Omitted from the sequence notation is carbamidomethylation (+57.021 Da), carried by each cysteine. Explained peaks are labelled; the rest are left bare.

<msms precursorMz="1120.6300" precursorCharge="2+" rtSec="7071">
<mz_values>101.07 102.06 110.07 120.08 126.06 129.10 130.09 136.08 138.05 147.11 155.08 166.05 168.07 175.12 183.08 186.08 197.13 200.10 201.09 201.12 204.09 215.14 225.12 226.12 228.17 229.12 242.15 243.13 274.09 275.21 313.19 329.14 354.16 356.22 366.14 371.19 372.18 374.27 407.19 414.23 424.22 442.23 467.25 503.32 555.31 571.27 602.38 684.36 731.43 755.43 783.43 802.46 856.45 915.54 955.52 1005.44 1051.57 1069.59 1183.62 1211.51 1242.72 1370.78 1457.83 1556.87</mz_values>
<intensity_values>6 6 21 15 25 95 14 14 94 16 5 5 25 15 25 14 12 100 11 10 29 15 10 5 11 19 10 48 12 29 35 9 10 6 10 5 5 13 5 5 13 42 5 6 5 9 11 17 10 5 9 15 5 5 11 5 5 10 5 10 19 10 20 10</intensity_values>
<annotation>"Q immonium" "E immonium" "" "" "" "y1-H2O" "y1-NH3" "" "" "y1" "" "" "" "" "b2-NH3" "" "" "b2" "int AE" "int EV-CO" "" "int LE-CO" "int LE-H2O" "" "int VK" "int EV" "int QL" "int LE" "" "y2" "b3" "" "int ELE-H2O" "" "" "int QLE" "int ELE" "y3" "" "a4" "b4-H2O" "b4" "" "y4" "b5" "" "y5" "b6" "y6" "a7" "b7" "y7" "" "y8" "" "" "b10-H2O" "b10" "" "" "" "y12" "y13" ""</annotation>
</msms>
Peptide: AQLELEVSKAQQLAEVEVKK - 99%
Calculated mass: 2239.2424 Da; Matched intensity: 63%; Taxon: Homo sapiens; Observed mass: 2239.245 Da; Residues whose order the peaks leave open: A1-Q2, K9-A10

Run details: The sample analysed here came from Homo sapiens. Protease used: trypsin. How were the ions fragmented? By HCD.